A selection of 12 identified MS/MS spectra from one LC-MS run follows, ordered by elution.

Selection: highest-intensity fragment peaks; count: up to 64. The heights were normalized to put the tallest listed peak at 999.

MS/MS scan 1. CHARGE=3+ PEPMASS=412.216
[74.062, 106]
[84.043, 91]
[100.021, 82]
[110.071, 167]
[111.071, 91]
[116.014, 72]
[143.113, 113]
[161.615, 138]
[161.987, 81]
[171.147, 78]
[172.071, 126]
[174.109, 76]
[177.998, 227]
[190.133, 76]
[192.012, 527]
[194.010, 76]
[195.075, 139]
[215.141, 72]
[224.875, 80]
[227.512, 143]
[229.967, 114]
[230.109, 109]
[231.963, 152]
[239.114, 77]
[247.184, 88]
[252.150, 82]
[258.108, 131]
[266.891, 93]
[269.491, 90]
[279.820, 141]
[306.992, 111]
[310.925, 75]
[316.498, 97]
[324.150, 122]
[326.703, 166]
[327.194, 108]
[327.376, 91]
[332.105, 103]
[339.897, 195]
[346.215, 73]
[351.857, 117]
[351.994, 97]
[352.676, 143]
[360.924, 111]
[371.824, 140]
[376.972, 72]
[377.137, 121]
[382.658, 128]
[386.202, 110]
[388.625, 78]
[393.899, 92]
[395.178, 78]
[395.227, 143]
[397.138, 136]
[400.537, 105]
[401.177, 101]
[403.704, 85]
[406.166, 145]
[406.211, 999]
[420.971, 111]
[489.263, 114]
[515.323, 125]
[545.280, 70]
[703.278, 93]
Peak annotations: 515.323 y4, 326.703 y5++, 395.227 y6++, 489.263 y8++, 258.108 b2, 545.280 y9-NH3++, 703.278 b6-NH3, 230.109 a2, 406.211 precursor-H2O+++, 84.043 E-H2O immonium, 110.071 H immonium
Candidates:
* QESTHHIQVR: 0.90

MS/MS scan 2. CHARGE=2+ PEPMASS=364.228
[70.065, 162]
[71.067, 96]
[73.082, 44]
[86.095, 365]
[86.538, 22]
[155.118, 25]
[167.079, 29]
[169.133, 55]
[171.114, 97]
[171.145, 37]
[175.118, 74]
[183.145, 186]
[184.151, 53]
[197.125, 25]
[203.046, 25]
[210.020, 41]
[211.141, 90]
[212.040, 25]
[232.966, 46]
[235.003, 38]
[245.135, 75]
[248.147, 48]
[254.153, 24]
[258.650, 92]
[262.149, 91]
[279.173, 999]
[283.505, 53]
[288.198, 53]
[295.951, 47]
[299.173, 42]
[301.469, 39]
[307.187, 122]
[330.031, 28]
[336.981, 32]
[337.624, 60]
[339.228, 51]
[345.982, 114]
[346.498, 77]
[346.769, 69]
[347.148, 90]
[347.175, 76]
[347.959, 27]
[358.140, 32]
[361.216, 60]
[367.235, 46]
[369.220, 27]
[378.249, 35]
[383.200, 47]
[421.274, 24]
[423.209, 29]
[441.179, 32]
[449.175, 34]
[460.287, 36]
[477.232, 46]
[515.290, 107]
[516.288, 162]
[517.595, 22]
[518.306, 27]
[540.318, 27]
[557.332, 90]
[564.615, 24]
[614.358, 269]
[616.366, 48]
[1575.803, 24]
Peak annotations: 175.118 y1, 262.149 y2, 361.216 y3, 460.287 y4, 557.332 y5, 279.173 y5++, 614.358 y6, 171.114 b2, 367.235 b4, 540.318 y5-NH3, 299.173 y6-NH3++, 70.065 P immonium, 86.095 L/I immonium
Candidates:
* LGPVVSR: 0.99

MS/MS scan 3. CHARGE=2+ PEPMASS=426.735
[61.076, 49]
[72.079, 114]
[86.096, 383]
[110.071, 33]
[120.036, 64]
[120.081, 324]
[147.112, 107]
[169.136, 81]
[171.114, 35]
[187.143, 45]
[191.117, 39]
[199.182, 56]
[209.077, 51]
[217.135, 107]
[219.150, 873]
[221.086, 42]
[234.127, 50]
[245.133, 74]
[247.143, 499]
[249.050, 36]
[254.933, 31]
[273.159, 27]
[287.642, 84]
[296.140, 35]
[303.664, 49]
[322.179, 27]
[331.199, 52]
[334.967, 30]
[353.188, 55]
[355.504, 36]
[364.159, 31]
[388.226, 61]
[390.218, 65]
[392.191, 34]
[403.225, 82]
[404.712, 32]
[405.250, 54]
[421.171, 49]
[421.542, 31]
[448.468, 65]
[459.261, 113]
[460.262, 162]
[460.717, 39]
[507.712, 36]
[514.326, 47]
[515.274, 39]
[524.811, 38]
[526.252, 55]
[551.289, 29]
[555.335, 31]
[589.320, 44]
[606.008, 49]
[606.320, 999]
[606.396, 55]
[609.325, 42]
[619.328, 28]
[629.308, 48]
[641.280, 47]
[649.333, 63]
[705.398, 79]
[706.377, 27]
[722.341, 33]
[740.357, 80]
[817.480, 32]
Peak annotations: 147.112 y1, 331.199 y3, 388.226 y4, 459.261 y5, 606.320 y6, 303.664 y6++, 705.398 y7, 247.143 b2, 619.328 b6, 219.150 a2, 72.079 V immonium, 120.081 F immonium
Candidates:
* FVFAGPSK: 0.99

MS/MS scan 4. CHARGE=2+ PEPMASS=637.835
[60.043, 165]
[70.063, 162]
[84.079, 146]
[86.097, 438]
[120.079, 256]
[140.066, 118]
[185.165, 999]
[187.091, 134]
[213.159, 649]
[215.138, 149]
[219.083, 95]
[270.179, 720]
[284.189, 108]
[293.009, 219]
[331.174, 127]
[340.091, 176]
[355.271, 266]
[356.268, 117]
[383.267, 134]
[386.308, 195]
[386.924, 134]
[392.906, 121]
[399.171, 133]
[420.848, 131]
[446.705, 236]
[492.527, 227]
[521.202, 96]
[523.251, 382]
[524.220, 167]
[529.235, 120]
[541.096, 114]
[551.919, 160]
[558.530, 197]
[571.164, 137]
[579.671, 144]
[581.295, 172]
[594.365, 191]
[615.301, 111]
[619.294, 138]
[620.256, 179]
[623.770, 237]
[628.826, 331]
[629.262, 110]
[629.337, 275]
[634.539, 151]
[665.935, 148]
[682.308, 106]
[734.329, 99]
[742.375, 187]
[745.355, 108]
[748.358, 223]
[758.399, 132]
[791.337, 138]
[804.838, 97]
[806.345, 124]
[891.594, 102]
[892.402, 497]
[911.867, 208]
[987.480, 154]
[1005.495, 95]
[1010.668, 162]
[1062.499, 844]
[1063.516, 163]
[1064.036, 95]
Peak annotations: 619.294 y5, 734.329 y6, 892.402 y8, 446.705 y8++, 1005.495 y9, 1062.499 y10, 581.295 y11++, 213.159 b2, 270.179 b3, 383.267 b4, 987.480 b10, 523.251 y10-NH3++, 185.165 a2, 355.271 a4, 628.826 precursor-H2O++, 215.138 int LT, 86.097 L/I immonium
Candidates:
* LVGLTGDSDEIR: 0.99

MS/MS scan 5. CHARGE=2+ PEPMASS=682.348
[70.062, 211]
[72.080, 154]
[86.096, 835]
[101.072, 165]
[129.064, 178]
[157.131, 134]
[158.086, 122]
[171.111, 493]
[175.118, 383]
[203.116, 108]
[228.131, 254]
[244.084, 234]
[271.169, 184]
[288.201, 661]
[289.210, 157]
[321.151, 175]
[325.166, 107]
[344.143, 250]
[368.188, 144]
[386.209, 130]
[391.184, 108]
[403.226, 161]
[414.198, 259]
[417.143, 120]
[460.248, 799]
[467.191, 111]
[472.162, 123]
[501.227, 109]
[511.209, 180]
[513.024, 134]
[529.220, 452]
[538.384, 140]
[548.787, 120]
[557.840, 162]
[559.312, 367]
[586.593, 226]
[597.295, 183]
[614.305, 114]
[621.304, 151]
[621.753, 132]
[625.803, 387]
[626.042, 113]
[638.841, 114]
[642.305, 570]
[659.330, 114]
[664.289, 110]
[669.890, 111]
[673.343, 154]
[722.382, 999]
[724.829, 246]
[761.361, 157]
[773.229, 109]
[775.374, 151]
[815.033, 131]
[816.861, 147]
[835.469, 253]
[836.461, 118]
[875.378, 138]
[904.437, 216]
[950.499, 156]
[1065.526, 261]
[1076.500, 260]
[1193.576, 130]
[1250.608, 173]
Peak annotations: 175.118 y1, 288.201 y2, 403.226 y3, 460.248 y4, 559.312 y5, 722.382 y6, 835.469 y7, 950.499 y8, 1065.526 y9, 1193.576 y11, 597.295 y11++, 1250.608 y12, 625.803 y12++, 171.111 b2, 228.131 b3, 414.198 b5, 529.220 b6, 642.305 b7, 904.437 b9, 1076.500 b11, 386.209 y3-NH3, 511.209 b6-H2O, 501.227 a6, 673.343 precursor-H2O++, 101.072 int GA-CO, 129.064 int GA, 344.143 int DDL, 72.080 V immonium, 86.096 L/I immonium
Candidates:
* LGGADDLYVGDIR: 0.99

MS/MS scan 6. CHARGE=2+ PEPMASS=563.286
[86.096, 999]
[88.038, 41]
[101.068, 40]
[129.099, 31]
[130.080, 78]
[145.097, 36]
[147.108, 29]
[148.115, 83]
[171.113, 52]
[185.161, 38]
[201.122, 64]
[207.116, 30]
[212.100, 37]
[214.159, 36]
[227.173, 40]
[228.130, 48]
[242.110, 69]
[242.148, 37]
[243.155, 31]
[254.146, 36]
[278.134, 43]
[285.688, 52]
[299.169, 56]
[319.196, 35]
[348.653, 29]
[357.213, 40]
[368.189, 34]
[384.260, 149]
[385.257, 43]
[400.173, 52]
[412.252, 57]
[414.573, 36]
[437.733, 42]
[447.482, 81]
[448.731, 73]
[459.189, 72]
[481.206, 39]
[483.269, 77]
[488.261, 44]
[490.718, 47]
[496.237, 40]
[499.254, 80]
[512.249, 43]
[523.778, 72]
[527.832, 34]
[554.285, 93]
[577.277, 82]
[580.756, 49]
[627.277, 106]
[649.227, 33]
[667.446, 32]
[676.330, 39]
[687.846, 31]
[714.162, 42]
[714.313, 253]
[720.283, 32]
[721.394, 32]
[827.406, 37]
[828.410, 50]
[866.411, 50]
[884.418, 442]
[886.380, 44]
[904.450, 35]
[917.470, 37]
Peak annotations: 512.249 y4, 627.277 y5, 714.313 y6, 827.406 y7, 884.418 y8, 499.254 y9++, 242.148 b3, 299.169 b4, 412.252 b5, 348.653 y6-H2O++, 866.411 y8-H2O, 101.068 a2, 214.159 a3, 384.260 a5, 554.285 precursor-H2O++, 171.113 int GI, 201.122 int LS, 86.096 L/I immonium, 88.038 D immonium
Candidates:
* AGIGLSDSFMK: 0.99

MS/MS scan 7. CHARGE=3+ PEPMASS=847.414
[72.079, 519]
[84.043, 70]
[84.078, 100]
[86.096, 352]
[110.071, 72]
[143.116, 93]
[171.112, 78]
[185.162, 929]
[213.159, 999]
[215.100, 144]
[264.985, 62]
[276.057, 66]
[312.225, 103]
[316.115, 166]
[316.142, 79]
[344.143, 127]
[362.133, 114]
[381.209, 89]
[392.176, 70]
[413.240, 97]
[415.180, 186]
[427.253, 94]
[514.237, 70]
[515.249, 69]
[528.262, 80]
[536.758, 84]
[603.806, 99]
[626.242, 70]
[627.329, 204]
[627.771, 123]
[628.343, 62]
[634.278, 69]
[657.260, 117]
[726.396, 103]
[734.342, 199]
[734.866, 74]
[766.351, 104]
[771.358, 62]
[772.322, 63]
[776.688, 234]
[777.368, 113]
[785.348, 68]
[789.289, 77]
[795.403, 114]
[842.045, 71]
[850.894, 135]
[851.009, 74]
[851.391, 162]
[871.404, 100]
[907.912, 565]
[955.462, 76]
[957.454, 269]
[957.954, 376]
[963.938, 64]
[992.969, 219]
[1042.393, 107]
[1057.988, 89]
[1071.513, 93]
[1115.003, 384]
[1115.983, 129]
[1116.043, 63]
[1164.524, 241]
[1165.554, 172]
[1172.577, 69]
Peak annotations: 734.342 y6, 871.404 y7, 1071.513 y9, 850.894 y15++, 907.912 y16++, 957.454 y17++, 992.969 y18++, 1115.003 y20++, 1164.524 y21++, 776.688 y21+++, 213.159 b2, 312.225 b3, 427.253 b4, 627.329 b6, 726.396 b7, 955.462 b9, 185.162 a2, 143.116 int AV-CO, 171.112 int AV, 316.115 int DEA, 344.143 int VDE, 415.180 int VDEA, 72.079 V immonium, 84.043 E-H2O immonium, 86.096 L/I immonium, 110.071 H immonium, 851.391 y15++ M+1, 957.954 y17++ M+1
Candidates:
* LVVDEAVNDDNSVVSLHPETMEK: 0.99

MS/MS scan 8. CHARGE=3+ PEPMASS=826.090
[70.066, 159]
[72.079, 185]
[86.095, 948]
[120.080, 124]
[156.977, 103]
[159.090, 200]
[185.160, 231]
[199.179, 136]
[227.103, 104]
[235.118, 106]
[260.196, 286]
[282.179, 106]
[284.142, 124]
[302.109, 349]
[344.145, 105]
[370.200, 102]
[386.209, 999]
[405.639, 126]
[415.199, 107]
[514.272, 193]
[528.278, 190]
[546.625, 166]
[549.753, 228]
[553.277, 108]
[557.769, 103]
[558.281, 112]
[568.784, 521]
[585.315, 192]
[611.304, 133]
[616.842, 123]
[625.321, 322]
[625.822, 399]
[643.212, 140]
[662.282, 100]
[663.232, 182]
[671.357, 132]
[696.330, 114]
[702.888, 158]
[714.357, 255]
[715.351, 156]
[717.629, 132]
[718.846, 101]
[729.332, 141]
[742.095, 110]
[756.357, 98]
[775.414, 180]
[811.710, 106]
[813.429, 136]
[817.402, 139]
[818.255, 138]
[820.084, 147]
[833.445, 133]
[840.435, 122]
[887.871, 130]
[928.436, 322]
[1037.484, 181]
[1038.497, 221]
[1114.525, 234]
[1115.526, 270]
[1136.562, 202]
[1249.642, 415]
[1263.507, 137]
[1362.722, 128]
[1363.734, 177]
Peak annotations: 386.209 y3, 514.272 y4, 585.315 y5, 714.357 y6, 813.429 y7, 928.436 y8, 1114.525 y9, 557.769 y9++, 1037.484 b10, 1136.562 b11, 568.784 b11++, 1249.642 b12, 625.321 b12++, 1362.722 b13, 696.330 y6-H2O, 820.084 precursor-H2O+++, 344.145 int DVE, 415.199 int IWD, 528.278 int LIWD, 70.066 P immonium, 72.079 V immonium, 86.095 L/I immonium, 159.090 W immonium, 625.822 b12++ M+1, 1115.526 y9 M+1, 1363.734 b13 M+1
Candidates:
* IVATHTDSPDVLIWDVEAQPNR: 0.90

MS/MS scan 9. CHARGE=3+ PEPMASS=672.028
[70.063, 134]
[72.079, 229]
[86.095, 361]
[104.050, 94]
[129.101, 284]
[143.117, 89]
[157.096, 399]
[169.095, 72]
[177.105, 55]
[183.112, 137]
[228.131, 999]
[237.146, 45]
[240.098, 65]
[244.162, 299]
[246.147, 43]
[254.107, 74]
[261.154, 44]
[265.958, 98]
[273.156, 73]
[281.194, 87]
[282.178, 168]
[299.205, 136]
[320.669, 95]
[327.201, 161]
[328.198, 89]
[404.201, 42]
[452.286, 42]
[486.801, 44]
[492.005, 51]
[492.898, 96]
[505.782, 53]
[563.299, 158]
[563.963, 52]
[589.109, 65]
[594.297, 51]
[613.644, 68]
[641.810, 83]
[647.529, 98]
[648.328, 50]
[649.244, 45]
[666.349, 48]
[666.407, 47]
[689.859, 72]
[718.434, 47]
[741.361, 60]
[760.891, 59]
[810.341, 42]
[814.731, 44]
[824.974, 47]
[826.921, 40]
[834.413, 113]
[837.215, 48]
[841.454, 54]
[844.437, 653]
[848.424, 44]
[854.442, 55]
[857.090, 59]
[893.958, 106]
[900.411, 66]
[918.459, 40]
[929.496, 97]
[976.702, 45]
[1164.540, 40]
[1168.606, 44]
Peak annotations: 244.162 y2, 648.328 y5, 834.413 y6, 844.437 y14++, 893.958 y15++, 929.496 y16++, 157.096 b2, 228.131 b3, 327.201 b4, 129.101 a2, 299.205 a4, 666.349 precursor-NH3+++, 169.095 int PA, 282.178 int PAL, 70.063 P immonium, 72.079 V immonium, 86.095 L/I immonium
Candidates:
* GVAVPALDKDTLWEFQPK: 0.90

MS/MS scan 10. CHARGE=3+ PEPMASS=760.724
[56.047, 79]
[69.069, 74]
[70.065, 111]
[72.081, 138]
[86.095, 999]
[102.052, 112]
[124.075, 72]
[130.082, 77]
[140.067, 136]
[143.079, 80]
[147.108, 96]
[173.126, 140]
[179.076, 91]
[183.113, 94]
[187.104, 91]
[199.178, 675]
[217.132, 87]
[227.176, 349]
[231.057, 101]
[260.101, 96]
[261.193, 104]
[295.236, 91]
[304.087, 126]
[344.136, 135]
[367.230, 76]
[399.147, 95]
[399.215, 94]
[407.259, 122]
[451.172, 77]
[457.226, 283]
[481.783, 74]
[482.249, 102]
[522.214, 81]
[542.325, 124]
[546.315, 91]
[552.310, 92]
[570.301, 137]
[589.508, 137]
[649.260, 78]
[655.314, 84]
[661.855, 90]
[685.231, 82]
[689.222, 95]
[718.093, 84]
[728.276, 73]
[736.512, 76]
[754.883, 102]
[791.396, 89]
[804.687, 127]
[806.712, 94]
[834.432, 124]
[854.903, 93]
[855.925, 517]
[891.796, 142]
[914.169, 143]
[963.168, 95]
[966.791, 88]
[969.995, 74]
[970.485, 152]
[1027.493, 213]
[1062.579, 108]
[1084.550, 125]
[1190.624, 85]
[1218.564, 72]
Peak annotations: 407.259 y3, 482.249 y9++, 1062.579 y10, 1190.624 y12, 855.925 y18++, 969.995 y20++, 1027.493 y21++, 227.176 b2, 457.226 b4, 1218.564 b13, 754.883 y15-NH3++, 552.310 b5-H2O, 199.178 a2, 72.081 V immonium, 86.095 L/I immonium
Candidates:
* ILDDIGGAFGMGAVGGSAFHFLK: 0.90

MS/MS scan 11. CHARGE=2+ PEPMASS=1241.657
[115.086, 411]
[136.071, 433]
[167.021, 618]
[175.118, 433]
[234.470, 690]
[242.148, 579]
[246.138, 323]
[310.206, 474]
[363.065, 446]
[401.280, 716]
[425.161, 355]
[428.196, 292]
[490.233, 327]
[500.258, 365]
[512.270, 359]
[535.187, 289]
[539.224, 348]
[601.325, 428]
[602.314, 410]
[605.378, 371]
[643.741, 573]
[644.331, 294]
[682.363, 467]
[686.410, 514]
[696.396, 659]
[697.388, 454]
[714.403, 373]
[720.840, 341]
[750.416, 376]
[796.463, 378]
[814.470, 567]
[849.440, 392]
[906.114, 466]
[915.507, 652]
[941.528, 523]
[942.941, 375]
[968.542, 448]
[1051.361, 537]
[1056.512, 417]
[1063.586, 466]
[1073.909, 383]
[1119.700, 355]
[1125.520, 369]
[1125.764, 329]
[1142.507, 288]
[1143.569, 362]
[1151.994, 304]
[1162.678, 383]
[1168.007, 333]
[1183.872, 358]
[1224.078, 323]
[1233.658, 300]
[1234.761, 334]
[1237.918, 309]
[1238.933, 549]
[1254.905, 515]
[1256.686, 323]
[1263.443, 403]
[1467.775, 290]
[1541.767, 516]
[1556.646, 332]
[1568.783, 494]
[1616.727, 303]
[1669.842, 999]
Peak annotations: 175.118 y1, 401.280 y3, 605.378 y5, 849.440 y7, 1063.586 y9, 1541.767 y13, 1669.842 y14, 601.325 b6, 714.403 b7, 941.528 b9, 1143.569 b11, 1256.686 b12, 696.396 b7-H2O, 686.410 a7
Candidates:
* ATSDLLLVQSDLYTLEDGFIIR: 0.99

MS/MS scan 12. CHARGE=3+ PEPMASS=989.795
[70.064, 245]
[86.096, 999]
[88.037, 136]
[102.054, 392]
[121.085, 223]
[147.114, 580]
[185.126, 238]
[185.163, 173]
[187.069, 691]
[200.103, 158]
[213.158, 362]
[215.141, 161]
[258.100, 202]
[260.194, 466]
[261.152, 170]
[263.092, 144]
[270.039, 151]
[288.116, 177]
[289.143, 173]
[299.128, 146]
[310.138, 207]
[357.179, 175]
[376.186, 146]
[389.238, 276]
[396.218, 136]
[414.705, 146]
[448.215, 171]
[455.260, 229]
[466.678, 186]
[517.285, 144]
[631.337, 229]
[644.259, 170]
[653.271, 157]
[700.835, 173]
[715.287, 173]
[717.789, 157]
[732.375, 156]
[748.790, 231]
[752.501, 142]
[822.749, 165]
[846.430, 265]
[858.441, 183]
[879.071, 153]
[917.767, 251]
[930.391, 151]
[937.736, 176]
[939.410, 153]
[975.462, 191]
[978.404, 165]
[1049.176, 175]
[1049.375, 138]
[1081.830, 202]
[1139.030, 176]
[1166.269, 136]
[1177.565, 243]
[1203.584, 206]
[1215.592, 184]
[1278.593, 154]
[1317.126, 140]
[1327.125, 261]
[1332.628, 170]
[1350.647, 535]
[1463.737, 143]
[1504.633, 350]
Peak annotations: 147.114 y1, 260.194 y2, 389.238 y3, 517.285 y4, 631.337 y5, 732.375 y6, 846.430 y7, 975.462 y8, 1203.584 y10, 1350.647 y11, 1463.737 y12, 187.069 b2, 1504.633 b14, 414.705 y7-H2O++, 1332.628 y11-H2O, 858.441 y15-H2O++, 88.037 a1, 288.116 a3, 185.126 int AI, 200.103 int AQ, 376.186 int IFD, 70.064 P immonium, 86.096 L/I immonium, 102.054 E immonium
Candidates:
* DAEPTEFEESVAQAIFDLENTNQELK: 0.90

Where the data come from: Sample: Morus alba. Conditions of this sample: material: suspension culture cells; extract: total protein, phenol extraction, tryptic digest. Digest: trypsin. The mass spectrometer used was 6550 iFunnel Q-TOF LC/MS, with CID as the fragmentation method.